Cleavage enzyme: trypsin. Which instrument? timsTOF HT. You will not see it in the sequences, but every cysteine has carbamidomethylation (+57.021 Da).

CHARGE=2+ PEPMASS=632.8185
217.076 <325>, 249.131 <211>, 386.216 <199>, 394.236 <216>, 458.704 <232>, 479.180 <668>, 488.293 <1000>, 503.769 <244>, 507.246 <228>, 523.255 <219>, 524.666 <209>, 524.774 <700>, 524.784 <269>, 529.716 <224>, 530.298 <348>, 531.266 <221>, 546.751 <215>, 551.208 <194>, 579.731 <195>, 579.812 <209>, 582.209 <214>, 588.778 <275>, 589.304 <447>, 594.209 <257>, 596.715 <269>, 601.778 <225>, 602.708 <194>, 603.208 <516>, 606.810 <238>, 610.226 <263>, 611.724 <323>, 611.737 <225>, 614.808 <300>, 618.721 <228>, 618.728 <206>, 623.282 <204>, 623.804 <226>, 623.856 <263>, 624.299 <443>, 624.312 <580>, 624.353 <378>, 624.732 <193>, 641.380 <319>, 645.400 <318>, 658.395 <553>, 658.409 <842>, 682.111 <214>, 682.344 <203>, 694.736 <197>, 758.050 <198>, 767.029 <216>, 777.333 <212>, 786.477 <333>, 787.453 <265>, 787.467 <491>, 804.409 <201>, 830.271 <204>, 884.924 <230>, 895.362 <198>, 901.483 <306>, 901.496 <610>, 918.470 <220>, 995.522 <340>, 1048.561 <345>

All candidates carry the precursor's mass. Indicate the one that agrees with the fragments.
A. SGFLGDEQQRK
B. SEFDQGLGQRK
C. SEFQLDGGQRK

Which one? B, SEFDQGLGQRK. Matching b and y ions: 1 for A, 8 for B and 6 for C.

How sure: 98%
Assigned peaks: 479.180 = b4; 488.293 = y4; 524.784 = y9 2+; 589.304 = y10 2+; 623.804 = precursor-H2O 2+; 624.299 = precursor-NH3 2+; 641.380 = y6-NH3; 658.395 = y6; 777.333 = b7; 901.483 = y8; 1048.561 = y9